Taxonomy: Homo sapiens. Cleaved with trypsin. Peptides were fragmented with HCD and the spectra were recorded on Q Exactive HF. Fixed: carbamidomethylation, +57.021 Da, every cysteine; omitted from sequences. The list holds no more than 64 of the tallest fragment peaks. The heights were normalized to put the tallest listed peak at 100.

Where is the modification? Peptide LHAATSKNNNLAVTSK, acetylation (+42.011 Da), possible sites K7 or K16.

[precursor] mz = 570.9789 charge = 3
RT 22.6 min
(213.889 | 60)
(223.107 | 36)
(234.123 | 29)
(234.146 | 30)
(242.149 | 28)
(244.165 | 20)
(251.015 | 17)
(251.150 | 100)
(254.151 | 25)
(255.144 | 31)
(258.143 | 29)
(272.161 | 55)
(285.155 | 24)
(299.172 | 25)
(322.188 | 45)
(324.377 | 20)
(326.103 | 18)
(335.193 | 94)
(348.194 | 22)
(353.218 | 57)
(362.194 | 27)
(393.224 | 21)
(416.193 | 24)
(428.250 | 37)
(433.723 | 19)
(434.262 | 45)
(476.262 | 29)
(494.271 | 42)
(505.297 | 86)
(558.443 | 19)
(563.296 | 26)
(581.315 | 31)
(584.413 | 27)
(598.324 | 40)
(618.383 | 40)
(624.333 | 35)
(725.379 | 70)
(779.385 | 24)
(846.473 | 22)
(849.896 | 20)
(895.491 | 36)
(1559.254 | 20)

Modification at K7 explains y3 at 335.193, y4 at 434.262 and y5 at 505.297; modification at K16 does not. LHAATSK[Acetyl]NNNLAVTSK, modified at K7.

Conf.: 0.99
Peak annotations:
* 234.146 = y2
* 251.150 = b2
* 254.151 = internal AVT-H2O
* 258.143 = internal SK[Acetyl]
* 272.161 = internal AVT
* 285.155 = internal K[Acetyl]N
* 299.172 = internal NLA
* 322.188 = b3
* 335.193 = y3
* 393.224 = b4
* 434.262 = y4
* 476.262 = b5-H2O
* 494.271 = b5
* 505.297 = y5
* 563.296 = b6-H2O
* 581.315 = b6
* 618.383 = y6
* 846.473 = y8